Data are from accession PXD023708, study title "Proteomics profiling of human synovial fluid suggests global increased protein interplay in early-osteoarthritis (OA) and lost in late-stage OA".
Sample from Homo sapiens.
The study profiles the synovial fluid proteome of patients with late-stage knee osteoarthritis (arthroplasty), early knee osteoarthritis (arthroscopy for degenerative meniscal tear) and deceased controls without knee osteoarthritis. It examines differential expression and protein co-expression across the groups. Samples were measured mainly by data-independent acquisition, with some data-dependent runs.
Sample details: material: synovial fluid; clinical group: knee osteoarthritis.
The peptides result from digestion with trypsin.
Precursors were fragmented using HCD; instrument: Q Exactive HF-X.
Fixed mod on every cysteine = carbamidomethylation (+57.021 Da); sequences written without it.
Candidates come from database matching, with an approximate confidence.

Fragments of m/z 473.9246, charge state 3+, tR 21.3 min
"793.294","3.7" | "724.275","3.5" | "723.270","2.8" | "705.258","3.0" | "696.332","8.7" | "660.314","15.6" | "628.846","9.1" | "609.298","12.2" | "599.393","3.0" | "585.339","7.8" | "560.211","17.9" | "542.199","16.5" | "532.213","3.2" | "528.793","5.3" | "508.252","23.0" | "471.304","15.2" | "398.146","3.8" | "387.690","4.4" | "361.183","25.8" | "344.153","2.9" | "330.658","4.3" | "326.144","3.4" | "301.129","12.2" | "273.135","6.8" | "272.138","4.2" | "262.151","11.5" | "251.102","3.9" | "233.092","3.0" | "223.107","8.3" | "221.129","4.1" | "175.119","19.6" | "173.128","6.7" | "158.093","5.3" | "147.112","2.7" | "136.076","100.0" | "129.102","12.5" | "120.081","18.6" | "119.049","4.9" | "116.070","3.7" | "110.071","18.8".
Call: YSLNDDLKPAKR
Estimated probability: 99%
Modifications: none; Molecular formula: C62H102N18O20; Calculated monoisotopic mass: 1418.7518 Da; Precursor error: +0.1 ppm; Explained intensity: 41%; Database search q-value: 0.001; Peptide ends: one end was not made by the enzyme; Stretches of unproven order: N4-L7, P9-K11
Peak labels:
136.08 → immonium Y
175.12 → y1
471.30 → y4
628.85 → y11++
223.11 → a2
585.34 → y10++
528.79 → y9++
158.09 → y1-NH3
251.10 → b2
599.39 → y5
233.09 → b2-H2O